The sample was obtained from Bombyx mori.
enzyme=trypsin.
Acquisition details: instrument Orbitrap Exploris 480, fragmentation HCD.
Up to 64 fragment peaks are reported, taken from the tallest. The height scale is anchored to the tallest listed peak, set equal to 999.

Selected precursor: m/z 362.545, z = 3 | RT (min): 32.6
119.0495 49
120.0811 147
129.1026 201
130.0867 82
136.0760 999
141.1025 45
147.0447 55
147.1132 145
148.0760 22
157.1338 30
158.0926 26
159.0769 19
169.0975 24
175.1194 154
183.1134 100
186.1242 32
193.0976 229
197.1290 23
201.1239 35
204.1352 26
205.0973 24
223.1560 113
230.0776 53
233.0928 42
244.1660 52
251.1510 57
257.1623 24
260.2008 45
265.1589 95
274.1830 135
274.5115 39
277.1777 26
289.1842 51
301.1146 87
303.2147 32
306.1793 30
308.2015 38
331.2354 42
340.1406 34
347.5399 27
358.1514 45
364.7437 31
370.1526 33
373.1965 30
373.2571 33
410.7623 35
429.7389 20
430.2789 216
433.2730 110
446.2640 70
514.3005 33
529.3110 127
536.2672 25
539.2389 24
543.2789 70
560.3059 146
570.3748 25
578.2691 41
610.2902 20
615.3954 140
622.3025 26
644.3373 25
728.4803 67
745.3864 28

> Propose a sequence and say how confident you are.
GYHIK(+57.02)GVVR [90%]

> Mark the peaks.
{"imm. Y": 136.0760, "y(1)-NH3": 158.0926, "y(1)": 175.1194, "a(2)": 193.0976, "int(HI-CO)": 223.1560, "int(HI)": 251.1510, "y(2)-NH3": 257.1623, "y(7) 3+": 289.1842, "y(5) 2+": 308.2015, "b(3)-H2O": 340.1406, "b(3)": 358.1514, "y(6) 2+": 364.7437, "y(3)": 373.2571, "y(4)": 430.2789, "y(7) 2+": 433.2730, "y(5)": 615.3954, "y(6)": 728.4803}